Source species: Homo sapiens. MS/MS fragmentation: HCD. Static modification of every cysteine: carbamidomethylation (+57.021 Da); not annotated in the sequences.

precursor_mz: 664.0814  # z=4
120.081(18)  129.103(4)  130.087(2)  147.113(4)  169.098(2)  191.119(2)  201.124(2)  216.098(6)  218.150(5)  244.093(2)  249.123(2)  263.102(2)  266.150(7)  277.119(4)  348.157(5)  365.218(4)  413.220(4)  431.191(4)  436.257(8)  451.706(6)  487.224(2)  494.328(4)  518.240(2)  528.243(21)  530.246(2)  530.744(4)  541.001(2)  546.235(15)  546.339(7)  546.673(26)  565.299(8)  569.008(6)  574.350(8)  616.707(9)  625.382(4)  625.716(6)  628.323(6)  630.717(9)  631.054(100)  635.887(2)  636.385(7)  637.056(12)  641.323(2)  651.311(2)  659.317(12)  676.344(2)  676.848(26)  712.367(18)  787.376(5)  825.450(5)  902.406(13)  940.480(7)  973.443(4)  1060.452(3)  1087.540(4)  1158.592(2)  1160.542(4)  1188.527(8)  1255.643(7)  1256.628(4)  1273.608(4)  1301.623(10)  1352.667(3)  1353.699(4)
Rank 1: MREEIQDASQLPPAFDLFEAFAK
Chance of being right: 0.99
Mods: none
Calculated mass: 2652.2894 Da
Bond coverage: 19 of 22
Protein: Histone-lysine N-methyltransferase SMYD3 (SMYD3, Q9H7B4)
Location: 155-177
Measured neutral mass: 2652.296 Da
Matched peaks: 120.08 = immonium F | 129.10 = y1-H2O | 130.09 = y1-NH3 | 147.11 = y1 | 169.10 = int. PA | 201.12 = y2-NH3 | 216.10 = int. SQ | 218.15 = y2 | 244.09 = int. QD | 249.12 = int. FE-CO | 263.10 = int. FD | 266.15 = int. PPA | 277.12 = int. FE | 348.16 = int. FEA | 365.22 = y3 | 413.22 = int. PPAF | 431.19 = int. PAFD | 436.26 = y4 | 451.71 = b7^2 | 487.22 = b8^2 | 518.24 = a4 | 528.24 = int. PPAFD | 530.74 = b9^2 | 546.24 = b4 | 565.30 = y5 | 628.32 = y11^2 | 651.31 = b11^2 | 659.32 = b5 | 676.85 = y12^2 | 712.37 = y6 | 787.38 = b6 | 825.45 = y7 | 902.41 = b7 | 940.48 = y8 | 973.44 = b8 | 1087.54 = y9 | 1158.59 = y10 | 1160.54 = a10 | 1188.53 = b10 | 1255.64 = y11 | 1301.62 = b11